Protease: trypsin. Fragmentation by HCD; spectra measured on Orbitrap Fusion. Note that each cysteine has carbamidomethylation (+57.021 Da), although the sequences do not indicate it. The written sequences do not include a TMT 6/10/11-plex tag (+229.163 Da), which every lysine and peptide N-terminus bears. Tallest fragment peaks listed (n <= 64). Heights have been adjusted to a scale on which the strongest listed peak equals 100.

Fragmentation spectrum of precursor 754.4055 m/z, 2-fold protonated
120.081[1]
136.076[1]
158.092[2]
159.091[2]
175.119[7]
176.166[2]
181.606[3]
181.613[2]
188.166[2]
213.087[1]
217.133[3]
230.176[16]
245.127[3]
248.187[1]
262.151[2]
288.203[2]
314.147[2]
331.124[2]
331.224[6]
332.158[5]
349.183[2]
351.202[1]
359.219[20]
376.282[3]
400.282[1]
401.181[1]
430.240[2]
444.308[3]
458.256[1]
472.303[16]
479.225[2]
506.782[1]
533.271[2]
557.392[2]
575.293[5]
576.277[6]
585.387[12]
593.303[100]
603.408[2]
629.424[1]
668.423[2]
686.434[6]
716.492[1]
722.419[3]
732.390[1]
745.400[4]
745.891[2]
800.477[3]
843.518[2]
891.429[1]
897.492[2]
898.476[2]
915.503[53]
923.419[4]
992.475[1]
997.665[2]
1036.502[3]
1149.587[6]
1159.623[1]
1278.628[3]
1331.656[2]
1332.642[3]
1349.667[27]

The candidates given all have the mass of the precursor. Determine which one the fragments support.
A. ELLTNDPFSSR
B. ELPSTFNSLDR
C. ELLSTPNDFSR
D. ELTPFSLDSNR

Best fit: A

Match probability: 0.99
Ion assignments: {"120.08": "F immonium", "158.09": "y1-NH3", "175.12": "y1", "213.09": "internal DP", "245.13": "y2-NH3", "262.15": "y2", "331.12": "internal TND", "331.22": "a1", "332.16": "y3-NH3", "349.18": "y3", "359.22": "b1", "444.31": "a2", "472.30": "b2", "479.23": "y4-NH3", "557.39": "a3", "575.29": "y10++", "576.28": "y5-NH3", "585.39": "b3", "593.30": "y5", "668.42": "b4-H2O", "686.43": "b4", "745.40": "precursor-H2O++", "745.89": "precursor-NH3++", "800.48": "b5", "897.49": "b6-H2O", "898.48": "b6-NH3", "915.50": "b6", "923.42": "y8", "1036.50": "y9", "1149.59": "y10", "1159.62": "b8"}